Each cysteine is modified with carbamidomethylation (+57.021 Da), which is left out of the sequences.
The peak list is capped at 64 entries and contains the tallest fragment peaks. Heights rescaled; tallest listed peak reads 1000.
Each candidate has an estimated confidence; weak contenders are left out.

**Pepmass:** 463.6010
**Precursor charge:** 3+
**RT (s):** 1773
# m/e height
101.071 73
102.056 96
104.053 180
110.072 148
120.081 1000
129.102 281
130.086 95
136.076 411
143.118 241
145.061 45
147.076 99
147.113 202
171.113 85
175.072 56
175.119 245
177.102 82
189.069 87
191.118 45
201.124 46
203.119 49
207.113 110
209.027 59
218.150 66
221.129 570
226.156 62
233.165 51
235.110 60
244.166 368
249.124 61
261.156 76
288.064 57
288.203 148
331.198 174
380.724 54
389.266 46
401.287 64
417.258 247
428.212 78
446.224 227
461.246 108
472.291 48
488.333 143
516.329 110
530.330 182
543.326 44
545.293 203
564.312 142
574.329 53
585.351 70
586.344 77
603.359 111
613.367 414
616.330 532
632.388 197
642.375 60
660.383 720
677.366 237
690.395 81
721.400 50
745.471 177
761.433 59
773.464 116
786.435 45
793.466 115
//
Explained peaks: y1 = 147.113, y2 = 244.166, y3 = 331.198, y4 = 446.224, y5 = 545.293, y6 = 616.330, y8 = 786.435, b3 = 417.258, b4 = 516.329, b5 = 603.359, b6 = 660.383, b7 = 773.464, b9²⁺ = 472.291, y1-H2O = 129.102, y1-NH3 = 130.086, y2-H2O = 226.156, y4-H2O = 428.212, b5-H2O = 585.351, b6-H2O = 642.375, b11-H2O²⁺ = 564.312, a3 = 389.266, a4 = 488.333, a6 = 632.388, a7 = 745.471, GI-CO internal = 143.118, SG internal = 145.061, GI internal = 171.113, imm. F = 120.081
Matches: {"RLFVSGIAVDSPK": 0.99}
Modifications: none
Molecular formula: C63H105N17O18
Calculated mass: 1387.7823 Da
Bond coverage: 10 of 12
Protein match: Galectin (M513_05511, A0A085M8P9)
Position in protein: 158-170
Species: Trichuris suis
Order not shown by the fragments: R1-F3

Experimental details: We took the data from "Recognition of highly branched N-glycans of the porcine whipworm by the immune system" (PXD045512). Sampled organism(s): Trichuris suis. Digest: trypsin. Which instrument? Q Exactive.